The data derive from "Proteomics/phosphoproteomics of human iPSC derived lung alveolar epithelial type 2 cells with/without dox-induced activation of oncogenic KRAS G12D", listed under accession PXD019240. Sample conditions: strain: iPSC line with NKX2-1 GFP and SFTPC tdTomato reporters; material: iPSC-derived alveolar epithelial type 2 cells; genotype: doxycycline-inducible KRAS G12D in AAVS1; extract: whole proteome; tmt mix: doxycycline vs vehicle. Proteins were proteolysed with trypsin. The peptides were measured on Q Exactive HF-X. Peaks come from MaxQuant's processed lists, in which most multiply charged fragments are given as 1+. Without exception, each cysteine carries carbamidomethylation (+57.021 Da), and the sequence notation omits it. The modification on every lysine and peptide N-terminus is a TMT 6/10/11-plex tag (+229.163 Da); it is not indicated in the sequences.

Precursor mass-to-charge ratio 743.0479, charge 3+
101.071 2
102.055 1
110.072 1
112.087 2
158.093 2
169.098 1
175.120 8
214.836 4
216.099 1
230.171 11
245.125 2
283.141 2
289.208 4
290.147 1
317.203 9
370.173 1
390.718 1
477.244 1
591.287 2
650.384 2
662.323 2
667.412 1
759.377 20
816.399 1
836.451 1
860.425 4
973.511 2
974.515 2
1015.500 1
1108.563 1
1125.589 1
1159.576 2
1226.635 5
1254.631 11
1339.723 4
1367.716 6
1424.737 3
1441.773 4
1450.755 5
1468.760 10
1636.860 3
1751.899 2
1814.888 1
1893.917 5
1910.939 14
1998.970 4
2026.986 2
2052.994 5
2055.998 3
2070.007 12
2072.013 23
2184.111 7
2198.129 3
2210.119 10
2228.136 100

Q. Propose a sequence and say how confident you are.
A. SPPREGSQGELTPANSQSR - very strong, 99%

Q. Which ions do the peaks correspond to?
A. Imm-Q = 101.07, Imm-E = 102.06, Imm-R-NH3 = 112.09, y1-NH3 = 158.09, y1 = 175.12, cleaved tag = 230.17, y2-NH3 = 245.13, int PAN = 283.14, a1 = 289.21, b1 = 317.20, int PANS = 370.17, y4 = 477.24, y5 = 591.29, b4-NH3 = 650.38, y6 = 662.32, b4 = 667.41, y7 = 759.38, b6-NH3 = 836.45, y8 = 860.43, y9 = 973.51, b9-NH3 = 1108.56, b9 = 1125.59, y11 = 1159.58, a10 = 1226.64, b10 = 1254.63, a11 = 1339.72, b11 = 1367.72, b12-H2O = 1450.76, b12 = 1468.76, b14 = 1636.86, y18-NH3 = 1893.92, y18 = 1910.94